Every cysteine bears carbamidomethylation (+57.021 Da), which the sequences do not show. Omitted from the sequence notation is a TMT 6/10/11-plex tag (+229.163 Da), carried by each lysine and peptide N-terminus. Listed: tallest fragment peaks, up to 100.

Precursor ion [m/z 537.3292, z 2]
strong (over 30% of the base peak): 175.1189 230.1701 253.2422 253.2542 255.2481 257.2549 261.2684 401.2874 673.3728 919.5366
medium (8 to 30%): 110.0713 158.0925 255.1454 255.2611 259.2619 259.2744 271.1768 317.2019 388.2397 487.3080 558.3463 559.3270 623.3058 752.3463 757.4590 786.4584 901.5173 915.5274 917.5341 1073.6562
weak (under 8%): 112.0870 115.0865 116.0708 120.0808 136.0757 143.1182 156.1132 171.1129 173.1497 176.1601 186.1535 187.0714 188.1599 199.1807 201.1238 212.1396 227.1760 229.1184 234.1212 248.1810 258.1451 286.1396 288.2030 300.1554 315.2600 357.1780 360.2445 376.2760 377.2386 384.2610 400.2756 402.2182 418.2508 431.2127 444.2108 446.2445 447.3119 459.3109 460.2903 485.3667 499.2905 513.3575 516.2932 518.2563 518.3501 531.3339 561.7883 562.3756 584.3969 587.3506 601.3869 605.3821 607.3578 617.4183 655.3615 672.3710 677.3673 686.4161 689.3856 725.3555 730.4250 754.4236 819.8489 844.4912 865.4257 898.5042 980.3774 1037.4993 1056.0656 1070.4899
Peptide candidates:
* SAVADILR | very strong
Mods: only the fixed ones
Molecular formula: C44[13C]4H85N12[15N]O14
Cleavages seen: 7 of 7
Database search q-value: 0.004
Protein: Echinoderm microtubule-associated protein-like 1/2 (MGAL_10B062815, A0A8B6GX62)
Residues: 71-78
Protein's organism: Mytilus galloprovincialis
Order taken from the database: none
Marked peaks:
673.3728: b5
175.1189: y1
401.2874: y3
230.1701: cleaved tag
1073.6562: prec
487.3080: b3
388.2397: b2
271.1768: y2-NH3
558.3463: b4
317.2019: b1
158.0925: y1-NH3
757.4590: y7
786.4584: b6
288.2030: y2
360.2445: a2
286.1396: int VAD
459.3109: a3
499.2905: y4-NH3
587.3506: y5
112.0870: R-NH3 immonium
686.4161: y6
300.1554: int ADI
357.1780: int AVAD
384.2610: y3-NH3
655.3615: b5-H2O

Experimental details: Species sampled: Mytilus galloprovincialis. The sample: material: oocytes; multiplexed conditions: seawater control, DMSO 1.5 M, ethylene glycol 1.5 M, each cryoprotectant with flash freezing or monitored slow freezing; fraction: 4. Protease: trypsin. Instrument: LTQ Orbitrap Elite.